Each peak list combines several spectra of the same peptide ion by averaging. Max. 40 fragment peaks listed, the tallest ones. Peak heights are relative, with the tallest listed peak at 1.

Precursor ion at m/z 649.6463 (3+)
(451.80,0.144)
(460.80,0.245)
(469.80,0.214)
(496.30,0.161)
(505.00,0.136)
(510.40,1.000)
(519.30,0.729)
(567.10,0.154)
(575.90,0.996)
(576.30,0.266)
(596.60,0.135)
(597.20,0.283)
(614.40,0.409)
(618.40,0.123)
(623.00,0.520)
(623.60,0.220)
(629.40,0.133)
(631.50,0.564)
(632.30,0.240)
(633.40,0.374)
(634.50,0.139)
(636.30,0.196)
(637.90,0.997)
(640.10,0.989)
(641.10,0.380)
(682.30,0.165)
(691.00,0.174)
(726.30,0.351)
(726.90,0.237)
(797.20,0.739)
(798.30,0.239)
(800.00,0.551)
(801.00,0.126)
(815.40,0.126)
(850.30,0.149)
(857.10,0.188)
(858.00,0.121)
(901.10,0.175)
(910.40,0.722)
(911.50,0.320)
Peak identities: {"567.10": "y5", "682.30": "y6", "797.20": "y7", "910.40": "y8", "857.10": "y16^2+", "469.80": "b9^2+", "519.30": "b10^2+", "575.90": "b11^2+", "633.40": "b12^2+", "691.00": "b13^2+", "726.30": "b14^2+", "800.00": "b15^2+", "850.30": "b16^2+", "901.10": "b17^2+", "460.80": "b9-18^2+ or b13^3+", "496.30": "y4 or y9-18^2+", "798.30": "y7 isotope", "911.50": "y8 isotope"}
ID: HPHGFTSSSVLDDAFTTK
Probability: 0.99
Source protein: ER membrane protein complex subunit 1 (emc1, O13981)

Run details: The sample under study is from Schizosaccharomyces pombe. These are CID spectra. Fragment tolerance: 0.5 m/z.